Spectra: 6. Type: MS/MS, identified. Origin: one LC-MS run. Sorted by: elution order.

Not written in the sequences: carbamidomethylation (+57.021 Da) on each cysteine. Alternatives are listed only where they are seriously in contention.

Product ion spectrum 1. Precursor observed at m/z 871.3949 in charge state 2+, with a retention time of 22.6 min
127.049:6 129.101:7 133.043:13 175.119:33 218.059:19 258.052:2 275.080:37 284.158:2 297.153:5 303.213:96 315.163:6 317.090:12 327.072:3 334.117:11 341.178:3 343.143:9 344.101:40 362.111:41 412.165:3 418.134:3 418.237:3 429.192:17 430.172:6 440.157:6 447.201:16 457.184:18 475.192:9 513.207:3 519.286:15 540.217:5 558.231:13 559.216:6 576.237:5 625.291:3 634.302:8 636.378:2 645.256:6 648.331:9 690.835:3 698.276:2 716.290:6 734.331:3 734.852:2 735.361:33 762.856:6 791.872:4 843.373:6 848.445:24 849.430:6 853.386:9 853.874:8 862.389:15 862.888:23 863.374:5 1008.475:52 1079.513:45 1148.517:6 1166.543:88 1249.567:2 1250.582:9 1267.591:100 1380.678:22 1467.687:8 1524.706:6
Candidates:
#1 CGGSLTSACLSETDKR: 99%
Mods: only the fixed ones
Mass error: -1.1 ppm
Bond coverage: 14 of 15
Marked peaks:
127.049 6 unknown
129.101 7 unknown
133.043 13 a1
175.119 33 y1
218.059 19 b2
258.052 2 unknown
275.080 37 b3
284.158 2 unknown
297.153 5 unknown
303.213 96 y2
315.163 6 int(GGSL)
317.090 12 unknown
327.072 3 unknown
334.117 11 a4
341.178 3 unknown
343.143 9 unknown
344.101 40 b4-H2O
362.111 41 b4
412.165 3 unknown
418.134 3 unknown
418.237 3 y3
429.192 17 unknown
430.172 6 unknown
440.157 6 unknown
447.201 16 a5
457.184 18 b5-H2O
475.192 9 b5
513.207 3 unknown
519.286 15 y4
540.217 5 unknown
558.231 13 b6-H2O
559.216 6 unknown
576.237 5 b6
625.291 3 y11-H2O(2+)
634.302 8 y11(2+)
636.378 2 unknown
645.256 6 b7-H2O
648.331 9 y5
690.835 3 y12(2+)
698.276 2 unknown
716.290 6 b8-H2O
734.331 3 unknown
734.852 2 unknown
735.361 33 y6
762.856 6 unknown
791.872 4 unknown
843.373 6 unknown
848.445 24 y7
849.430 6 unknown
853.386 9 unknown
853.874 8 unknown
862.389 15 precursor-H2O(2+)
862.888 23 precursor-NH3(2+)
863.374 5 unknown
1008.475 52 y8
1079.513 45 y9
1148.517 6 unknown
1166.543 88 y10
1249.567 2 y11-H2O
1250.582 9 unknown
1267.591 100 y11
1380.678 22 y12
1467.687 8 y13
1524.706 6 unknown

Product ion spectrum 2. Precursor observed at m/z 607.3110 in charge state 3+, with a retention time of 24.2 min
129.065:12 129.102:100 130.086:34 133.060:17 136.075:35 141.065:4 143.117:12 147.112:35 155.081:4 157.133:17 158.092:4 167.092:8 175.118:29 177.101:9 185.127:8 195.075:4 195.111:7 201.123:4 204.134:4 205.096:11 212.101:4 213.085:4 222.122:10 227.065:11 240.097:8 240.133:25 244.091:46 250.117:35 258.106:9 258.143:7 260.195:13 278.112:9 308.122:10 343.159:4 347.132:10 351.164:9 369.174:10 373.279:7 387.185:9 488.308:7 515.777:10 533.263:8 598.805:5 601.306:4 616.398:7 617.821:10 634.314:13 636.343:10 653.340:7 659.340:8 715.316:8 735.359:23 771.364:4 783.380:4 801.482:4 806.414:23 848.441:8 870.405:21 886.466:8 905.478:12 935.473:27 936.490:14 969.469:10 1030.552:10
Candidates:
#1 EKEQAGFGGDNAKDIIK: 99%
Mods: none
Mass error: -0.0 ppm
Bond coverage: 11 of 16
Marked peaks:
129.065 12 unknown
129.102 100 y1-H2O
130.086 34 y1-NH3
133.060 17 unknown
136.075 35 unknown
141.065 4 unknown
143.117 12 unknown
147.112 35 y1
155.081 4 unknown
157.133 17 unknown
158.092 4 unknown
167.092 8 unknown
175.118 29 unknown
177.101 9 unknown
185.127 8 unknown
195.075 4 unknown
195.111 7 unknown
201.123 4 unknown
204.134 4 unknown
205.096 11 unknown
212.101 4 unknown
213.085 4 unknown
222.122 10 unknown
227.065 11 unknown
240.097 8 unknown
240.133 25 b2-H2O
244.091 46 unknown
250.117 35 unknown
258.106 9 unknown
258.143 7 b2
260.195 13 y2
278.112 9 unknown
308.122 10 unknown
343.159 4 unknown
347.132 10 unknown
351.164 9 unknown
369.174 10 b3-H2O
373.279 7 y3
387.185 9 b3
488.308 7 y4
515.777 10 y10(2+)
533.263 8 unknown
598.805 5 unknown
601.306 4 precursor-H2O(3+)
616.398 7 y5
617.821 10 y12(2+)
634.314 13 unknown
636.343 10 unknown
653.340 7 y13(2+)
659.340 8 unknown
715.316 8 b14-H2O(2+)
735.359 23 unknown
771.364 4 unknown
783.380 4 unknown
801.482 4 y7
806.414 23 unknown
848.441 8 unknown
870.405 21 unknown
886.466 8 unknown
905.478 12 unknown
935.473 27 unknown
936.490 14 unknown
969.469 10 unknown
1030.552 10 y10

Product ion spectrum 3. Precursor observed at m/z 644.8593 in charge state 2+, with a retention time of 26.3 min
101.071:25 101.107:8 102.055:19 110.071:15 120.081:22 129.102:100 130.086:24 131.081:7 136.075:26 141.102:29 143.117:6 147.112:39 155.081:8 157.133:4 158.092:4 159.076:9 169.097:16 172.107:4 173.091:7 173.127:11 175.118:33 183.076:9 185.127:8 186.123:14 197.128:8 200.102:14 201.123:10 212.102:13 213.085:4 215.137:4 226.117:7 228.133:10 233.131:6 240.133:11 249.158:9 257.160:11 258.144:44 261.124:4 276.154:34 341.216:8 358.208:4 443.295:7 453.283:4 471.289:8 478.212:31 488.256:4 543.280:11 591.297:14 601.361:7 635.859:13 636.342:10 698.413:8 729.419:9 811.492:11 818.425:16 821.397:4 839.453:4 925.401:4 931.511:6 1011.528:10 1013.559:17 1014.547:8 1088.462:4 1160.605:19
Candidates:
#1 KGTAINLISDEK: 90%
#2 KGATINLISDEK: 5%
Two adjacent residues could be the other way round.
Mods: none
Mass error: +0.5 ppm
Bond coverage: 8 of 11
Marked peaks, taking the likeliest candidate:
101.071 25 unknown
101.107 8 a1
102.055 19 immonium E
110.071 15 unknown
120.081 22 unknown
129.102 100 y1-H2O
130.086 24 y1-NH3
131.081 7 unknown
136.075 26 unknown
141.102 29 unknown
143.117 6 unknown
147.112 39 y1
155.081 8 unknown
157.133 4 unknown
158.092 4 unknown
159.076 9 unknown
169.097 16 b2-NH3
172.107 4 unknown
173.091 7 unknown
173.127 11 unknown
175.118 33 unknown
183.076 9 unknown
185.127 8 unknown
186.123 14 b2
197.128 8 unknown
200.102 14 unknown
201.123 10 unknown
212.102 13 unknown
213.085 4 unknown
215.137 4 unknown
226.117 7 unknown
228.133 10 unknown
233.131 6 unknown
240.133 11 unknown
249.158 9 unknown
257.160 11 unknown
258.144 44 y2-H2O
261.124 4 unknown
276.154 34 y2
341.216 8 int(INL)
358.208 4 b4
443.295 7 a5
453.283 4 b5-H2O
471.289 8 b5
478.212 31 y4
488.256 4 unknown
543.280 11 unknown
591.297 14 y5
601.361 7 unknown
635.859 13 precursor-H2O(2+)
636.342 10 precursor-NH3(2+)
698.413 8 b7
729.419 9 unknown
811.492 11 b8
818.425 16 y7
821.397 4 unknown
839.453 4 unknown
925.401 4 unknown
931.511 6 y8
1011.528 10 unknown
1013.559 17 b10
1014.547 8 unknown
1088.462 4 unknown
1160.605 19 y11

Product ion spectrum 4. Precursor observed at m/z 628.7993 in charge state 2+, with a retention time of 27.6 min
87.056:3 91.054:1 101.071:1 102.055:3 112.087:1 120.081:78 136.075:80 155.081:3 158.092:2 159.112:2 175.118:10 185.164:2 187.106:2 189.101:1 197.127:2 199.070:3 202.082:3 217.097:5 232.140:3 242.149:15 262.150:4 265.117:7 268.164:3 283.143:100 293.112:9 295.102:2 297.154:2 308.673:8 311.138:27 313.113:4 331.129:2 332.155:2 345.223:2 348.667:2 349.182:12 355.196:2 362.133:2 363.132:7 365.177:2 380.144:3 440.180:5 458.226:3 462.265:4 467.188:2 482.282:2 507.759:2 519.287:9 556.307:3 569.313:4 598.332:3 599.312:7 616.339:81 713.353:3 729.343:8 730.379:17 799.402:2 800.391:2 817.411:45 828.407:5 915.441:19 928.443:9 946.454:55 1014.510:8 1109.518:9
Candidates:
#1 FYESNPGLSSR: 99%
Mods: none
Mass error: +0.6 ppm
Bond coverage: 10 of 10
Marked peaks:
87.056 3 immonium N
91.054 1 unknown
101.071 1 unknown
102.055 3 immonium E
112.087 1 immonium R-NH3
120.081 78 immonium F
136.075 80 immonium Y
155.081 3 int(PG)
158.092 2 y1-NH3
159.112 2 unknown
175.118 10 y1
185.164 2 unknown
187.106 2 unknown
189.101 1 unknown
197.127 2 unknown
199.070 3 unknown
202.082 3 int(SN)
217.097 5 unknown
232.140 3 unknown
242.149 15 unknown
262.150 4 y2
265.117 7 int(YE-CO)
268.164 3 int(PGL)
283.143 100 a2
293.112 9 int(YE)
295.102 2 unknown
297.154 2 unknown
308.673 8 y6(2+)
311.138 27 b2
313.113 4 unknown
331.129 2 unknown
332.155 2 y3-NH3
345.223 2 unknown
348.667 2 unknown
349.182 12 y3
355.196 2 int(PGLS)
362.133 2 int(YES-H2O)
363.132 7 unknown
365.177 2 unknown
380.144 3 int(YES)
440.180 5 b3
458.226 3 unknown
462.265 4 y4
467.188 2 unknown
482.282 2 unknown
507.759 2 unknown
519.287 9 y5
556.307 3 unknown
569.313 4 unknown
598.332 3 y6-H2O
599.312 7 y6-NH3
616.339 81 y6
713.353 3 y7-NH3
729.343 8 unknown
730.379 17 y7
799.402 2 y8-H2O
800.391 2 y8-NH3
817.411 45 y8
828.407 5 unknown
915.441 19 unknown
928.443 9 y9-H2O
946.454 55 y9
1014.510 8 unknown
1109.518 9 y10

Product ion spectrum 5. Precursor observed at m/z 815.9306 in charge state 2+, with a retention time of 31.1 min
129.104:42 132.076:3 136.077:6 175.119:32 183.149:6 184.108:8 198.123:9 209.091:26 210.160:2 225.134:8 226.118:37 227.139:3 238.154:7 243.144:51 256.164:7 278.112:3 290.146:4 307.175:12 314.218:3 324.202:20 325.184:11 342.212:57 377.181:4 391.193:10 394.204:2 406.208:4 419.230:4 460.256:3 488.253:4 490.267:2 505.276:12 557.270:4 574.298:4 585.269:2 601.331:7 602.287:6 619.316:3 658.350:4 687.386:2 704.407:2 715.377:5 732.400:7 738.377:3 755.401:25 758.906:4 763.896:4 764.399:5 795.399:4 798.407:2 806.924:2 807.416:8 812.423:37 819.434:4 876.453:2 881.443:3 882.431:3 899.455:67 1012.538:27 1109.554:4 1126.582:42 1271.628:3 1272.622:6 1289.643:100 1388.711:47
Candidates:
#1 NKVYNLSGPGPITDR: 99%
Mods: none
Mass error: -0.5 ppm
Bond coverage: 13 of 14
Marked peaks:
129.104 42 unknown
132.076 3 unknown
136.077 6 immonium Y
175.119 32 y1
183.149 6 unknown
184.108 8 unknown
198.123 9 unknown
209.091 26 unknown
210.160 2 unknown
225.134 8 b2-H2O
226.118 37 b2-NH3
227.139 3 unknown
238.154 7 unknown
243.144 51 b2
256.164 7 unknown
278.112 3 int(YN)
290.146 4 y2
307.175 12 unknown
314.218 3 a3
324.202 20 b3-H2O
325.184 11 b3-NH3
342.212 57 b3
377.181 4 int(VYN)
391.193 10 y3
394.204 2 unknown
406.208 4 unknown
419.230 4 unknown
460.256 3 unknown
488.253 4 b4-NH3
490.267 2 int(VYNL)
505.276 12 b4
557.270 4 unknown
574.298 4 unknown
585.269 2 unknown
601.331 7 y5
602.287 6 b5-NH3
619.316 3 b5
658.350 4 y6
687.386 2 unknown
704.407 2 a6
715.377 5 b6-NH3
732.400 7 b6
738.377 3 y7-NH3
755.401 25 y7
758.906 4 y14(2+)
763.896 4 unknown
764.399 5 unknown
795.399 4 y8-NH3
798.407 2 unknown
806.924 2 precursor-H2O(2+)
807.416 8 precursor-NH3(2+)
812.423 37 y8
819.434 4 b7
876.453 2 b8
881.443 3 y9-H2O
882.431 3 y9-NH3
899.455 67 y9
1012.538 27 y10
1109.554 4 unknown
1126.582 42 y11
1271.628 3 y12-H2O
1272.622 6 y12-NH3
1289.643 100 y12
1388.711 47 y13

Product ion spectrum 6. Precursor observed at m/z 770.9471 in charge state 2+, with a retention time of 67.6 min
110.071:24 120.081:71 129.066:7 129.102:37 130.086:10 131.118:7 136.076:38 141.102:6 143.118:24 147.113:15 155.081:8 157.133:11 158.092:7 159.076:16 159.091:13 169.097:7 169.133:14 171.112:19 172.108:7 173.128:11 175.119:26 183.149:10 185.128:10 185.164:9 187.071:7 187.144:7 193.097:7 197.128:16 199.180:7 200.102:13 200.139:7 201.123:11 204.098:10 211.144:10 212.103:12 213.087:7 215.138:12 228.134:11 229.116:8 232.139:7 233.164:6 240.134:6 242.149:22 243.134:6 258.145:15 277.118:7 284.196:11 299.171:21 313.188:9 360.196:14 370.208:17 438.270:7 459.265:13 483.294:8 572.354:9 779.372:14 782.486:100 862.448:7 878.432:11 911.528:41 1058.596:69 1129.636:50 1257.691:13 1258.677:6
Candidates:
#1 LGIQAFEPILVQGR: 99%
Mods: none
Mass error: +1.5 ppm
Bond coverage: 11 of 13
Marked peaks:
110.071 24 unknown
120.081 71 immonium F
129.066 7 unknown
129.102 37 unknown
130.086 10 unknown
131.118 7 unknown
136.076 38 unknown
141.102 6 unknown
143.118 24 a2
147.113 15 unknown
155.081 8 unknown
157.133 11 unknown
158.092 7 y1-NH3
159.076 16 unknown
159.091 13 unknown
169.097 7 unknown
169.133 14 unknown
171.112 19 b2
172.108 7 int(QA-CO)
173.128 11 unknown
175.119 26 y1
183.149 10 int(PI-CO)
185.128 10 unknown
185.164 9 unknown
187.071 7 unknown
187.144 7 unknown
193.097 7 unknown
197.128 16 unknown
199.180 7 unknown
200.102 13 int(QA)
200.139 7 int(VQ-CO)
201.123 11 unknown
204.098 10 unknown
211.144 10 int(PI)
212.103 12 unknown
213.087 7 unknown
215.138 12 unknown
228.134 11 int(VQ)
229.116 8 unknown
232.139 7 y2
233.164 6 unknown
240.134 6 unknown
242.149 22 int(IQ)
243.134 6 unknown
258.145 15 unknown
277.118 7 int(FE)
284.196 11 b3
299.171 21 int(GIQ)
313.188 9 int(IQA)
360.196 14 y3
370.208 17 int(GIQA)
438.270 7 unknown
459.265 13 y4
483.294 8 b5
572.354 9 y5
779.372 14 unknown
782.486 100 y7
862.448 7 unknown
878.432 11 unknown
911.528 41 y8
1058.596 69 y9
1129.636 50 y10
1257.691 13 y11
1258.677 6 unknown

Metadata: Origin (species): Phaeodactylum tricornutum. Sample details: material: cells. enzyme=trypsin. The data come from Q Exactive Plus.